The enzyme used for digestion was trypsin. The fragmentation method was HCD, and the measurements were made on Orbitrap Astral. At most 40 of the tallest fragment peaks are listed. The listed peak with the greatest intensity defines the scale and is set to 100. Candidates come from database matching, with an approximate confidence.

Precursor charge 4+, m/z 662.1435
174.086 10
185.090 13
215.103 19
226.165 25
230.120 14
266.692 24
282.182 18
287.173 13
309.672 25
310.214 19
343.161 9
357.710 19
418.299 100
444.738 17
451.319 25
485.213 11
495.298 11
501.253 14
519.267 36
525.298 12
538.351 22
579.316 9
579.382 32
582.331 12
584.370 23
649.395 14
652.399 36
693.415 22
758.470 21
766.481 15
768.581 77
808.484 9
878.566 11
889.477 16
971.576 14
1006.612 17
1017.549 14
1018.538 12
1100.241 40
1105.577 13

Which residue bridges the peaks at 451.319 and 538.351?
Gap of 87.032 observed, consistent with residue mass 87.032 for serine (S).

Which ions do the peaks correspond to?
- 418.299: b1
- 652.399: y3
- 226.165: y1++
- 451.319: y1
- 538.351: y2
- 693.415: y10-NH3++
- 758.470: y11++
- 310.214: int. PLV
- 1006.612: y6
- 889.477: b5
- 1017.549: b7
- 878.566: y5
- 495.298: y6-NH3++
- 343.161: int. VDAG

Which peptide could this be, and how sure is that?
[TMTpro]-IPC[Carbamidomethyl]VDAGLISPLVQLLNSK[TMTpro], probability 99%

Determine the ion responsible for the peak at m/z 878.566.
The ion y5 accounts for m/z 878.566: the last 5 residues (LLNSK), charge 1+.

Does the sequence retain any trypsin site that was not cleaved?
The peptide contains none.

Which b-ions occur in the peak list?
b1, b5 and b7.